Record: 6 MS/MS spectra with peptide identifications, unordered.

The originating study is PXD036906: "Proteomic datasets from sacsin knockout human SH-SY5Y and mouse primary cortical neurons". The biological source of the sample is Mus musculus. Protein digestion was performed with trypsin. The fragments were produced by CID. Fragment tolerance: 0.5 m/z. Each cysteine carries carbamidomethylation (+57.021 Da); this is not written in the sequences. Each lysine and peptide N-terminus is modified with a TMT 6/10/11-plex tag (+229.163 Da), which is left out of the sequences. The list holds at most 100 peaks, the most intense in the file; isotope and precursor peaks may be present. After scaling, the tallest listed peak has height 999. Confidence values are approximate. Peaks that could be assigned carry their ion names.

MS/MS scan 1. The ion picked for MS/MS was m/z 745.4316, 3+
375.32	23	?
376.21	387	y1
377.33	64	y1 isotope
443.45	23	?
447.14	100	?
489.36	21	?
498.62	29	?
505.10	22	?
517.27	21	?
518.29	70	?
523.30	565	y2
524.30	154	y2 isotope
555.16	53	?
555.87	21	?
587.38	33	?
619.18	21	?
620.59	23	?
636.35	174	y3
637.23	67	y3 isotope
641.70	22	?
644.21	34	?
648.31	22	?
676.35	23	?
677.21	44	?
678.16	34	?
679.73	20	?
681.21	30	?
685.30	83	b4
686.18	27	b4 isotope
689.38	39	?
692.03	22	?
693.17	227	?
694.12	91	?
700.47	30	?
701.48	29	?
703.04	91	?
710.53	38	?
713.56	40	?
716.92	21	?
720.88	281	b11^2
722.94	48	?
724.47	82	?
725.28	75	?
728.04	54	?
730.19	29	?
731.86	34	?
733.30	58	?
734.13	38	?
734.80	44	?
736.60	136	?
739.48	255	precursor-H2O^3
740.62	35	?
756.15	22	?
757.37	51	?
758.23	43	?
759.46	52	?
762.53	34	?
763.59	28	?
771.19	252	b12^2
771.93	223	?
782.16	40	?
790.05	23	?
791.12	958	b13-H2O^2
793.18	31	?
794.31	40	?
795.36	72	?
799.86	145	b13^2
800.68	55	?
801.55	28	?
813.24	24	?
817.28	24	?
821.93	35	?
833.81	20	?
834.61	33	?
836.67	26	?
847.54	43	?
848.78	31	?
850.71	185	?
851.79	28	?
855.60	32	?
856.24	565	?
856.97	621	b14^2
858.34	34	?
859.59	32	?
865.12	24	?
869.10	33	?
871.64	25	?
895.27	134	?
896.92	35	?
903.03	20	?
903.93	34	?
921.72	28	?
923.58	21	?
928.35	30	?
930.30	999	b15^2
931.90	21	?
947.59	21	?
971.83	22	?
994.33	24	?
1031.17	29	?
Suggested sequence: LNNNEISILEATGLFK [secure, 99%]
Explained intensity: 54%
Backbone bonds with an ion: 6 of 15
Protein match: Slit homolog 1 protein (Slit1, Q80TR4)
Location: 547-562
Observed mass: 2233.273 Da

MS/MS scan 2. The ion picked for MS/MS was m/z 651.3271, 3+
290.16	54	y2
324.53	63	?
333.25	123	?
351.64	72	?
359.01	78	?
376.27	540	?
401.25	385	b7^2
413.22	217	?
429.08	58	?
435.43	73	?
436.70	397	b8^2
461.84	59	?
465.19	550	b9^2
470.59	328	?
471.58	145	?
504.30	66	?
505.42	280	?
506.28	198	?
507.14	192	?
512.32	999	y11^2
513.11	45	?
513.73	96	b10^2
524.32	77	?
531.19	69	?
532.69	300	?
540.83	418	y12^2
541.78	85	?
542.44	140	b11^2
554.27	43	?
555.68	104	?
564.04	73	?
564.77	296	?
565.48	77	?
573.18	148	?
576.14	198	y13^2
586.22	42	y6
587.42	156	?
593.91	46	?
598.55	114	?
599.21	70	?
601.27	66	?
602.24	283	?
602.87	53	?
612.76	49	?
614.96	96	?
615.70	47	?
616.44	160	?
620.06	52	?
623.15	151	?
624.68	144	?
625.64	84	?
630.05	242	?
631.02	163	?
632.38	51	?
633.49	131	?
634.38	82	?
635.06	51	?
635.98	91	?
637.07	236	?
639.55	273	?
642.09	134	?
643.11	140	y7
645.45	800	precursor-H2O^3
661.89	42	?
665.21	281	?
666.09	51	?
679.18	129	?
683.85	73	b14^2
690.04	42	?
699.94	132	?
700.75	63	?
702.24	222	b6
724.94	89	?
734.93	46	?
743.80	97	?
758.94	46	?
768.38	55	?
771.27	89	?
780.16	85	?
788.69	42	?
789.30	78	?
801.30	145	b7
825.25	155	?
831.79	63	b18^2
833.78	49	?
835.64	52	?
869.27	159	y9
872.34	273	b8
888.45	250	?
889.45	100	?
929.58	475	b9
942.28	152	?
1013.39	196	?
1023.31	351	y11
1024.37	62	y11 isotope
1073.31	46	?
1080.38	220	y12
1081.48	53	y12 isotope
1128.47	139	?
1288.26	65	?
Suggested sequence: SDGAAAVAGPGPEGPAGADR [probable, 90%]
Explained intensity: 40%
Backbone bonds with an ion: 9 of 19
Protein match: XK-related protein 7 (Xkr7, Q5GH64)
Location: 5-24
Observed mass: 1950.959 Da

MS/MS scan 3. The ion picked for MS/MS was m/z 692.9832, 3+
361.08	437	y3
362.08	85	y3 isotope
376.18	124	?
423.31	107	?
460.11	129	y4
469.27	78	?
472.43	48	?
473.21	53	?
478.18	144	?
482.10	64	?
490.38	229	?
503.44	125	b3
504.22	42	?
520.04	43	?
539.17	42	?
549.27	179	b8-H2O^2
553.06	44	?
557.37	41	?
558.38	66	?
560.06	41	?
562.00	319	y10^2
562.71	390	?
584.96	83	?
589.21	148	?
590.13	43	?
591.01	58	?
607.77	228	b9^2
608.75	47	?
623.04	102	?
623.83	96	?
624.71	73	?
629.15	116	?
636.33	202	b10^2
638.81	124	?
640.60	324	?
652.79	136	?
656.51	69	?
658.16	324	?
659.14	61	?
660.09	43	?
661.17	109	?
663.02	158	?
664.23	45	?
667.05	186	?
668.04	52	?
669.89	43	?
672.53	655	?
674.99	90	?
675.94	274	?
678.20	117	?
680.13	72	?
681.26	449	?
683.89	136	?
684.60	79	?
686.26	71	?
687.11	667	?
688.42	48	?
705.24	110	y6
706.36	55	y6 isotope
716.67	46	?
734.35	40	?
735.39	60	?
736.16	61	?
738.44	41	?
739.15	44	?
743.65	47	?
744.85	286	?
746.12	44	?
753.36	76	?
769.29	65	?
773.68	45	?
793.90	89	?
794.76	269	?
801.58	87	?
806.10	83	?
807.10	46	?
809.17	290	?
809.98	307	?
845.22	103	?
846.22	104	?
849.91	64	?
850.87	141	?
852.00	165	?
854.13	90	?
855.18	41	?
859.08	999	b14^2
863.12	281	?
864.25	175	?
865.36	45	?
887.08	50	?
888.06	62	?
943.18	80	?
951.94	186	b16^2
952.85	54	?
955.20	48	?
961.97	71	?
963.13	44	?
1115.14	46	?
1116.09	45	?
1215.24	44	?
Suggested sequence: SDAGMYTCVGTNMVGER [secure, 99%]
Explained intensity: 23%
Backbone bonds with an ion: 8 of 16
Protein match: Roundabout homolog 2 (Robo2, Q7TPD3)
Location: 196-212
Observed mass: 2075.928 Da

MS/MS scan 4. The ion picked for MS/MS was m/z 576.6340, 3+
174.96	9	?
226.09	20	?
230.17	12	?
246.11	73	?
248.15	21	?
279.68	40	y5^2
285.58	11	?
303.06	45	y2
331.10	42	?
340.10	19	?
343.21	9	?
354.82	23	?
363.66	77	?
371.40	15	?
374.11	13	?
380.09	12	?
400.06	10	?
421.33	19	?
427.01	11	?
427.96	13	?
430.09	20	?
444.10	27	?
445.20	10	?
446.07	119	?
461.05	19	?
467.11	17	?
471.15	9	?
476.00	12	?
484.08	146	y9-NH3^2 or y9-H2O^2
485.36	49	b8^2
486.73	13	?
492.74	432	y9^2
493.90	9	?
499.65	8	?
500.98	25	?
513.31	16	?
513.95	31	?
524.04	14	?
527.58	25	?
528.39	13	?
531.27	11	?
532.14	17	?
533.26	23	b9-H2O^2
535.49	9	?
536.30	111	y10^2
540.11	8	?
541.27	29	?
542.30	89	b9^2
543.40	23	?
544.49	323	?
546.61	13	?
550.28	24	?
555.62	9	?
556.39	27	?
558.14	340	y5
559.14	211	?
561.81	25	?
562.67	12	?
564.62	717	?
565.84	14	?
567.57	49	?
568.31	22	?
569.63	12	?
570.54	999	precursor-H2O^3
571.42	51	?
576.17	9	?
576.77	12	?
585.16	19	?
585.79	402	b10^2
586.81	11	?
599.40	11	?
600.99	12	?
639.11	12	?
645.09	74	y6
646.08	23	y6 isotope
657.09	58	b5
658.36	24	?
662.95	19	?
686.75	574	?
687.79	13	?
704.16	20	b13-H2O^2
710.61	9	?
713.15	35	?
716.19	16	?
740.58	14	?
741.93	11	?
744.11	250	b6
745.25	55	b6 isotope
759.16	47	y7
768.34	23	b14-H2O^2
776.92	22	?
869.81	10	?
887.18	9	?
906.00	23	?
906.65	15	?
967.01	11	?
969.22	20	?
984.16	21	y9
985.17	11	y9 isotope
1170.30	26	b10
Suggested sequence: GSPVSSPQNSPGTQR [secure, 99%]
Explained intensity: 50%
Backbone bonds with an ion: 6 of 14
Protein match: E3 ubiquitin-protein ligase HECW2 (Hecw2, Q6I6G8)
Location: 1172-1186
Observed mass: 1726.880 Da

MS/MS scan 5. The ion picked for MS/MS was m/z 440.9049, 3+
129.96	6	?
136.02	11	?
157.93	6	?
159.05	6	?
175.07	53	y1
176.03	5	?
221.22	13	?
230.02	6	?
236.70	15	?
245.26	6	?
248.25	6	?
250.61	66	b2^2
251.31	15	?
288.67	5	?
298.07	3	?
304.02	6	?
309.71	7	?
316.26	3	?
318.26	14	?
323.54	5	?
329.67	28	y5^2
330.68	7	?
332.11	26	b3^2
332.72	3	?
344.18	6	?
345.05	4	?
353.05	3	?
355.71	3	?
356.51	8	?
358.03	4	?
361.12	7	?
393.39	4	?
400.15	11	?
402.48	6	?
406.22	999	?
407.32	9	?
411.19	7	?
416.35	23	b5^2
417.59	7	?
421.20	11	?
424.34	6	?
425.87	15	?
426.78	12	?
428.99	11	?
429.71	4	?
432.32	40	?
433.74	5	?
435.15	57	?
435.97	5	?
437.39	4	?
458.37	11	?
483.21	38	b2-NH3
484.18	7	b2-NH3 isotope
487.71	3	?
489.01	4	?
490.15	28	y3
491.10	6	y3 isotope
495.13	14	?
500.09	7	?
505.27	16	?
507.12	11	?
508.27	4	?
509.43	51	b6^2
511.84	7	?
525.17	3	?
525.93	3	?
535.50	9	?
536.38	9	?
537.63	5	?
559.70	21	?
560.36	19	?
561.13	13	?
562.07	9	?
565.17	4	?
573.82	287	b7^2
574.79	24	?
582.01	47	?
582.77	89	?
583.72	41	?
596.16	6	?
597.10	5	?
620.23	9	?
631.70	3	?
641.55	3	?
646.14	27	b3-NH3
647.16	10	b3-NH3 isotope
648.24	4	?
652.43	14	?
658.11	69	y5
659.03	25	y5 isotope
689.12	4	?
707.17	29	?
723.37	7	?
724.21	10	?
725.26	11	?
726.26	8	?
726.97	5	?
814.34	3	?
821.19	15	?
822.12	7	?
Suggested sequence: NRYPAWER [secure, 99%]
Explained intensity: 28%
Backbone bonds with an ion: 5 of 7
Protein match: XK-related protein 4 (Xkr4, Q5GH67)
Location: 599-606
Observed mass: 1319.693 Da

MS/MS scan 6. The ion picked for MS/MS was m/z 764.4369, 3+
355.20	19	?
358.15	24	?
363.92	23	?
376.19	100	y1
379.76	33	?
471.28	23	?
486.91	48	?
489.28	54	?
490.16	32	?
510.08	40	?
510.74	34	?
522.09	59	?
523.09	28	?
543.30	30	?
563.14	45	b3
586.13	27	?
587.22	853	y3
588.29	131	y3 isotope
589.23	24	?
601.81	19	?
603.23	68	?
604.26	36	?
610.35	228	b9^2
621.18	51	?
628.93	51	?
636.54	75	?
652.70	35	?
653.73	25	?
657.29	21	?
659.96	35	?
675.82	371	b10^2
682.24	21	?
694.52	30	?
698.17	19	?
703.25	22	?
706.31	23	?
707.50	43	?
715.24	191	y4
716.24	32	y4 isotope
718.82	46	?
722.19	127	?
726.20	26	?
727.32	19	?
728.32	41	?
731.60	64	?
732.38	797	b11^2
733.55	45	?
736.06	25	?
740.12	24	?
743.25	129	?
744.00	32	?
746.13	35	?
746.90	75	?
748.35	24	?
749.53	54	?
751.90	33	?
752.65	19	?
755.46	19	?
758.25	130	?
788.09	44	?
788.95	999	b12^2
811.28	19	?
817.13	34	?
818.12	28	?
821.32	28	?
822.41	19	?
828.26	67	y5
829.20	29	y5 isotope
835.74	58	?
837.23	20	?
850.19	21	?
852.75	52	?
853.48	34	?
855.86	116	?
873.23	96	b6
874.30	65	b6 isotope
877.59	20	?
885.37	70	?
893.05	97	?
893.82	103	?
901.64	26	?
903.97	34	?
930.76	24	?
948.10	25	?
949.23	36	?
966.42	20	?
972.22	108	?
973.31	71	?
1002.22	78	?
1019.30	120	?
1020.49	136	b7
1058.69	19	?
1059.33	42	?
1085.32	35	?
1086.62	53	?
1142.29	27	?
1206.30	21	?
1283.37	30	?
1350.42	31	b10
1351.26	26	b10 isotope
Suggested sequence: YGLPVNFQAMLLQPNK [secure, 99%]
Explained intensity: 54%
Backbone bonds with an ion: 9 of 15
Protein match: V-type proton ATPase subunit C 1 (Atp6v1c1, Q9Z1G3)
Location: 310-325
Observed mass: 2290.289 Da